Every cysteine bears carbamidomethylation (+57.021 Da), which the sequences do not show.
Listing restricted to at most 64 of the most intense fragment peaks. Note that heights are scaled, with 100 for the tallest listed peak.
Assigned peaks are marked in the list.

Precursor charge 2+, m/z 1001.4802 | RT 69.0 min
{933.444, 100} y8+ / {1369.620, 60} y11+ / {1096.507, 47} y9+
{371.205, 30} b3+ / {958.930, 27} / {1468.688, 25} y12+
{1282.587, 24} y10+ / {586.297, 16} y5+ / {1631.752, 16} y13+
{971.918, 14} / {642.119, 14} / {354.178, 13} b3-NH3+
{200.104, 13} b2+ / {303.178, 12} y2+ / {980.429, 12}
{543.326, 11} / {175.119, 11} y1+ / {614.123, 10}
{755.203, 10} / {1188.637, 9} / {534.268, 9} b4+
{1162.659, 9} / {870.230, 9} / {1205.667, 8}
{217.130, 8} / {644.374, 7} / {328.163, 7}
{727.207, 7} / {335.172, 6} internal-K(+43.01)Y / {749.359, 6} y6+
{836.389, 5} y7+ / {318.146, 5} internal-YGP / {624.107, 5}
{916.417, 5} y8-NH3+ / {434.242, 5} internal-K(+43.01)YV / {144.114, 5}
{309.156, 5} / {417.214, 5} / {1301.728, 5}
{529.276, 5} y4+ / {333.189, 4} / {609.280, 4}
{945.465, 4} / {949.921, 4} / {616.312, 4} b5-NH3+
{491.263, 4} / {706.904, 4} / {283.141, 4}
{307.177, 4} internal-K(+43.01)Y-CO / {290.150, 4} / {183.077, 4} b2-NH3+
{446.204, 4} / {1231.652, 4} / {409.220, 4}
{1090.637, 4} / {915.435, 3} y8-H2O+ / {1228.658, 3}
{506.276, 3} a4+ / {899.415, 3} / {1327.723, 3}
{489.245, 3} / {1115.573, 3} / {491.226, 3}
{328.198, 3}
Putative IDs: {"AQK(+43.01)YVSWYPSYGPEQR": 0.90}
Modifications: carbamylation on K3 | Molecular formula: C92H128N24O27 | Calculated monoisotopic mass: 2000.9381 Da | Error: +3.9 ppm | Bond coverage: 13 of 15 | Order not shown by the fragments: A1-Q2, P13-E14

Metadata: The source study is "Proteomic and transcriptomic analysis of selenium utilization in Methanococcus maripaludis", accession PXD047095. The sample comes from Methanococcus maripaludis. Conditions of this sample: strain: JJ (DSM 2067); genome: CP026606; material: cells; medium: McSe medium. Protease for the digest: trypsin. The instrument was Q Exactive, and the fragmentation method was HCD.